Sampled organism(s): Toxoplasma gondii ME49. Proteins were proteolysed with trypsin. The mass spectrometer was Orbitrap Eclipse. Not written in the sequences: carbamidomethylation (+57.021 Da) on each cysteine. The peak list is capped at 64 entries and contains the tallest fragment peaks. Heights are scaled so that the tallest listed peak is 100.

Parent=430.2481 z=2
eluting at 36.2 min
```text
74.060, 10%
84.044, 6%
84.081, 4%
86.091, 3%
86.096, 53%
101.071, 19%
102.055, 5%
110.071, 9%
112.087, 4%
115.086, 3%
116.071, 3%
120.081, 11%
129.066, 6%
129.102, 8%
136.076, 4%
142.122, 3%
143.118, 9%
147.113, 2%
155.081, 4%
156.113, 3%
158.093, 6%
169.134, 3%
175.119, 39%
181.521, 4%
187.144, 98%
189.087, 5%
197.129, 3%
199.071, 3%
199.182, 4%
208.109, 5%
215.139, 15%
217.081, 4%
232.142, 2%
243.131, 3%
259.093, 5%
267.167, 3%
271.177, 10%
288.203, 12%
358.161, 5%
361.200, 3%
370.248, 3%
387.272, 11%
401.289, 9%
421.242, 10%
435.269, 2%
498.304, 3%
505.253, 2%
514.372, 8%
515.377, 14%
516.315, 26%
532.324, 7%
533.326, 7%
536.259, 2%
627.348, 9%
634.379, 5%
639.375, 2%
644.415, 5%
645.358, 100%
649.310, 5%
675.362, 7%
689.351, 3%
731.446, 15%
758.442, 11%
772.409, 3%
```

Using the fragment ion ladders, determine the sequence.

The precursor at m/z 430.2481, charge 2+, has a neutral mass of 858.482 Da.

y ladder (C-terminus first), start = water + proton (19.018):
y1 175.119: +156.101 = R
y2 288.203: +113.084 = L/I
y3 387.272: +99.069 = V
y4 516.315: +129.043 = E
y5 645.358: +129.043 = E
y6 758.442: +113.084 = L/I
Step from the final y ion to the whole peptide (MH+): 101.05 = T

TLEEVIR, calculated mass 858.481 Da, is the peptide that was matched. The steps do not tell L from I, so the letters chosen there are not shown by the ladders.

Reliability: very strong
Fragment matches:
| m/z | ion |
|---|---|
| 74.060 | a1 |
| 84.044 | E-H2O immonium |
| 86.096 | L/I immonium |
| 102.055 | E immonium |
| 112.087 | R-NH3 immonium |
| 158.093 | y1-NH3 |
| 175.119 | y1 |
| 187.144 | a2 |
| 197.129 | b2-H2O |
| 215.139 | b2 |
| 259.093 | int(EE) |
| 271.177 | y2-NH3 |
| 288.203 | y2 |
| 358.161 | int(EEV) |
| 370.248 | y3-NH3 |
| 387.272 | y3 |
| 421.242 | prec-H2O(2+) |
| 498.304 | y4-H2O |
| 516.315 | y4 |
| 627.348 | y5-H2O |
| 645.358 | y5 |
| 758.442 | y6 |